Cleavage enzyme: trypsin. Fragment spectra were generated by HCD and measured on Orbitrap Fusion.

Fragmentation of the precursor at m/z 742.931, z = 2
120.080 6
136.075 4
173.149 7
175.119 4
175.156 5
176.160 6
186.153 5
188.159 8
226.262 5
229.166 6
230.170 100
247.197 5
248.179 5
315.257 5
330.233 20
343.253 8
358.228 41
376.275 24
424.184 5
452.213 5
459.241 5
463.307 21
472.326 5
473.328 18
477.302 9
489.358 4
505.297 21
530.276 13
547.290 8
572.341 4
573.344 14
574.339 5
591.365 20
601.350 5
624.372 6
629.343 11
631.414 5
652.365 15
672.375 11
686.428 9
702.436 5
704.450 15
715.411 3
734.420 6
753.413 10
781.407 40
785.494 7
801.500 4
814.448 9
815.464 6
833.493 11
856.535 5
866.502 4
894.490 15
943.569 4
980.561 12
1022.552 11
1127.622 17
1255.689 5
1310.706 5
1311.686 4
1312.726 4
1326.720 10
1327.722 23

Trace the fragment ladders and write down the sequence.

In neutral form, the 2+ precursor at m/z 742.931 has a mass of 1483.847 Da.

Here is the y series, read from the C-terminus and starting from water plus a proton (19.018):
y1 376.275: +357.257 = K(+229.16)
y2 463.307: +87.032 = S
y3 591.365: +128.058 = Q
y4 704.450: +113.085 = L/I
y5 833.493: +129.043 = E
y6 980.561: +147.068 = F
y7 1127.622: +147.061 = F
The last y ion falls 357.23 short of MH+, which corresponds to Q with the terminal +229.16

b ions: N-terminus first, starting mass one proton (1.007):
b1 358.228: +357.221 = Q with the terminal +229.16
b2 505.297: +147.069 = F
b3 652.365: +147.068 = F
b4 781.407: +129.042 = E
b5 894.490: +113.083 = L/I
b6 1022.552: +128.062 = Q
End of the b ladder to MH+ - H2O: 444.29 = a mass that would fit K(+229.16) + S

The match is the peptide [TMT6plex]-QFFEIQSK[TMT6plex]. Its calculated mass is 1483.844 Da. The ladders do not distinguish L from I.

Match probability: 99%
Annotated peaks: 120.080 immonium F | 230.170 tag ion | 330.233 a1 | 358.228 b1 | 376.275 y1 | 424.184 FFE internal | 463.307 y2 | 477.302 a2 | 505.297 b2 | 574.339 y3-NH3 | 591.365 y3 | 624.372 a3 | 652.365 b3 | 704.450 y4 | 734.420 prec-NH3^2 | 753.413 a4 | 781.407 b4 | 833.493 y5 | 866.502 a5 | 894.490 b5 | 980.561 y6 | 1022.552 b6 | 1127.622 y7